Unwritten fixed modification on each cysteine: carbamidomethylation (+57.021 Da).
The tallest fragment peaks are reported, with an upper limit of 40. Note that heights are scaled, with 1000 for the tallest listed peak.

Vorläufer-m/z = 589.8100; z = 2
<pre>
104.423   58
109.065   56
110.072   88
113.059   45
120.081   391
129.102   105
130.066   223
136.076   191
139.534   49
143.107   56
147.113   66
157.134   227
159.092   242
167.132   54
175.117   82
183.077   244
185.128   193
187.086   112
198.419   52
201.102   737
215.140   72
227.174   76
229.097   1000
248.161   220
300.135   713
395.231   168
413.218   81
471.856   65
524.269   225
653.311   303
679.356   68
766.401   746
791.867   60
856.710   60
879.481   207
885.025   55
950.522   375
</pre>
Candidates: {"(+42.01)-WAIIEEFTK": "99%"}
Modifications: acetylation on the N-terminus
Theoretical neutral mass: 1177.6019 Da
Bonds covered: 8 of 8
Protein match: NADH-ubiquinone oxidoreductase chain 2 (MT-ND2, P03891)
Location: 264-272
Species: Homo sapiens
Measured neutral mass: 1177.605 Da
Explained peaks:
<pre>
104.423   58 (?)
109.065   56 (?)
110.072   88 (?)
113.059   45 (?)
120.081   391 (immonium F)
129.102   105 (y1-H2O)
130.066   223 (?)
136.076   191 (?)
139.534   49 (?)
143.107   56 (?)
147.113   66 (y1)
157.134   227 (int(AI-CO))
159.092   242 (immonium W)
167.132   54 (?)
175.117   82 (?)
183.077   244 (?)
185.128   193 (int(AI))
187.086   112 (?)
198.419   52 (?)
201.102   737 (a1)
215.140   72 (?)
227.174   76 (int(II))
229.097   1000 (b1)
248.161   220 (y2)
300.135   713 (b2)
395.231   168 (y3)
413.218   81 (b3)
471.856   65 (?)
524.269   225 (y4)
653.311   303 (y5)
679.356   68 (?)
766.401   746 (y6)
791.867   60 (?)
856.710   60 (?)
879.481   207 (y7)
885.025   55 (?)
950.522   375 (y8)
</pre>

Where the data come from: Taxonomy: Homo sapiens. Sample details: material: prostate tissue, formalin-fixed paraffin-embedded; method: Super-SILAC spike-in standard, SAX fractionation, Q Exactive; extract: whole cell protein extract, FASP digest. The protein sample was treated with trypsin for digestion. The fragmentation method was HCD.